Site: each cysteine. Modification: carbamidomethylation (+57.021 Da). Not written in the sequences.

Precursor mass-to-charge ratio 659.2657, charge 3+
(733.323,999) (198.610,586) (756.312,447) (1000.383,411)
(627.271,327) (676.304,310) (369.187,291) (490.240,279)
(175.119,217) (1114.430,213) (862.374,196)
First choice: RPDEEEEDNEGGEWER
Estimated probability: 99%
Close rivals: -
PTMs: none | Molecular formula: C79H114N24O36 | Theoretical neutral mass: 1974.7828 Da | Explained intensity: 86% | Bonds covered: 9 of 15 | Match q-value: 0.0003
Assigned peaks: {"175.119": "y1", "369.187": "b3", "490.240": "y3", "627.271": "b5", "676.304": "y5", "733.323": "y6", "756.312": "b6", "862.374": "y7", "1000.383": "b8", "1114.430": "b9"}

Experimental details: In terms of species, the sample is from Bos taurus. Sample details: strain: TBL20 (BL20 infected with Theileria annulata Hissar); material: extracellular vesicles from culture supernatant; treatment: Theileria annulata infection; time: 12 hours conditioning; medium: RPMI with 20% EV-depleted fetal calf serum; extract: ultracentrifugation EV pellet, tryptic digest. Digestion: trypsin. The peptides were measured on Q Exactive.